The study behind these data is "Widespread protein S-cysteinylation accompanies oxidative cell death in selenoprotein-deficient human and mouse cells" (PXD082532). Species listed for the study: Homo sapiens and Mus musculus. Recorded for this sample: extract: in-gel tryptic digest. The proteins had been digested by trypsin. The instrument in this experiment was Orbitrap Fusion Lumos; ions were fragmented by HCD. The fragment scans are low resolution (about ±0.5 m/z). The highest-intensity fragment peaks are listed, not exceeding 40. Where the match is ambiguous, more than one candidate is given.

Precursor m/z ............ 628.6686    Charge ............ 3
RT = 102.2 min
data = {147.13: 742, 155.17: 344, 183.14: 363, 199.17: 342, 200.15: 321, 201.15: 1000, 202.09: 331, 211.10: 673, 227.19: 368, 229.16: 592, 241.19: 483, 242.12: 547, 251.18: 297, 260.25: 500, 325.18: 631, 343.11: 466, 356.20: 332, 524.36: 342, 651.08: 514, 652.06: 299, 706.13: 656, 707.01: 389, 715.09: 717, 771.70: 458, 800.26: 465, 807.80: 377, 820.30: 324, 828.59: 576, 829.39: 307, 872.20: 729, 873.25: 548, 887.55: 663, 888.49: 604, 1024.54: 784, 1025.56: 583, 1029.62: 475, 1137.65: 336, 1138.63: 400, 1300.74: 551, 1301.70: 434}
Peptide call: [+42.0106]-VSNLQYLHSYLTYIK (90%)
Modifications: acetylation on the N-terminus
Elemental formula: C89H134N20O25
Intensity explained: 57%
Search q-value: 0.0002
Measured neutral mass: 1882.984 Da
Residues whose order the peaks leave open: S9-L11, T12-Y13
Interpreted peaks: y(1) = 147.13, a(2) = 201.15, b(2)-H2O = 211.10, b(2) = 229.16, y(2) = 260.25, b(3)-H2O = 325.18, b(3) = 343.11, y(4) = 524.36, y(10)^2 = 651.08, y(11)^2 = 715.09, y(12)^2 = 771.70, y(13)^2 = 828.59, y(14)^2 = 872.20, y(7) = 887.55, y(8) = 1024.54, y(8)+i = 1025.56, y(9) = 1137.65, y(10) = 1300.74, y(10)+i = 1301.70